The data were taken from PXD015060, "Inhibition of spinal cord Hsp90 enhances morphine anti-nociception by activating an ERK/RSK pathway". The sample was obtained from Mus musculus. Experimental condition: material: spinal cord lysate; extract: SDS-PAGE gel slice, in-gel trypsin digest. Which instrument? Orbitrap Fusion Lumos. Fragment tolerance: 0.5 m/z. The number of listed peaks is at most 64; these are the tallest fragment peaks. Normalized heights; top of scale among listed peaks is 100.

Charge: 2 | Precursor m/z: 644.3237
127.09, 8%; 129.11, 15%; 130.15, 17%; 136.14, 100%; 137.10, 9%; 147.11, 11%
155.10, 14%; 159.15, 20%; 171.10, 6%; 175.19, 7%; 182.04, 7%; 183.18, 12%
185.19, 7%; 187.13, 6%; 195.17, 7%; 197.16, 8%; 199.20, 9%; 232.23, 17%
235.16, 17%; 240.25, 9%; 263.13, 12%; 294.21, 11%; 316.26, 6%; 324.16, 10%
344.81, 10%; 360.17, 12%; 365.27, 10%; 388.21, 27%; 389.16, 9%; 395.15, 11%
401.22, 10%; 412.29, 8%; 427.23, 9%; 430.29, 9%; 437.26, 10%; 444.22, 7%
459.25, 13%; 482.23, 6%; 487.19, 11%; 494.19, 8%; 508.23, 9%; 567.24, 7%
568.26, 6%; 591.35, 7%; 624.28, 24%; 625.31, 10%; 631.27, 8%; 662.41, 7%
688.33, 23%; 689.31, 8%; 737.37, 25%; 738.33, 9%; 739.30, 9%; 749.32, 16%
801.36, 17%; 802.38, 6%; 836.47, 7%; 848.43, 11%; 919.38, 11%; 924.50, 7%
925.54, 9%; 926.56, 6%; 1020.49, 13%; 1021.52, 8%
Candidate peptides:
1. (-nh3)-QLYVLGHEAM(ox)K (prob. 99%)
Elemental formula: C58H90N14O17S | Precursor error: -0.0 ppm | Matched intensity: 42% | Bonds covered: 8 of 10
Assigned peaks: 129.11 (y1-H2O), 136.14 (immonium Y), 147.11 (y1), 197.16 (a2), 294.21 (y2), 316.26 (y5^2), 344.81 (y6^2), 360.17 (a3), 365.27 (y3), 388.21 (b3), 389.16 (b3 isotope), 401.22 (y7^2), 459.25 (a4), 487.19 (b4), 494.19 (y4), 631.27 (y5), 688.33 (y6), 689.31 (y6 isotope), 801.36 (y7), 802.38 (y7 isotope)